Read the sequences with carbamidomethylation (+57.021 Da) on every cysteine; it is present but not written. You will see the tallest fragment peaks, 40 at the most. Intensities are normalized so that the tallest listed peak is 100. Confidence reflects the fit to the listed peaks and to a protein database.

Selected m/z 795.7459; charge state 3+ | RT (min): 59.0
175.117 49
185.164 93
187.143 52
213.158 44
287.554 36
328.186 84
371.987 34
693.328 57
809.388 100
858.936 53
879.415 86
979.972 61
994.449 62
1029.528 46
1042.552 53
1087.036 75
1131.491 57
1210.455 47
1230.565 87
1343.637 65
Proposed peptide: VLDVELVHHLVHDSVVCCVR
Certainty: very strong
Chemical formula: C103H169N31O30S2; Error: +2.7 ppm; Share of listed intensity explained: 86%; Bond coverage: 12 of 19; From protein: Transcriptional repressor Tup1 N-terminal domain-containing protein (ASPBRDRAFT_77492, A0A1L9UC97); Organism: Aspergillus brasiliensis; Measured neutral mass: 2384.216 Da; Stretches of unproven order: V1-L2, E5-L6, S14-V15, V16-V19
Assignments:
mz,ion
809.388,y13^2
185.164,a2
1230.565,y10
879.415,y7
328.186,b3
1087.036,y18^2
1343.637,y11
994.449,y8
979.972,y16^2
1131.491,y9
693.328,y5
1042.552,b9
858.936,y14^2
175.117,y1
1029.528,y17^2
213.158,b2

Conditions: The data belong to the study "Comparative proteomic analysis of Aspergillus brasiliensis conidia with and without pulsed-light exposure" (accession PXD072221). Source species: Aspergillus brasiliensis CBS 101740. Conditions of this sample: strain: CBS 101740; material: conidia; treatment: untreated control; dose: 0 J/cm2. Peptides were produced with trypsin as the protease. Recorded on Q Exactive HF.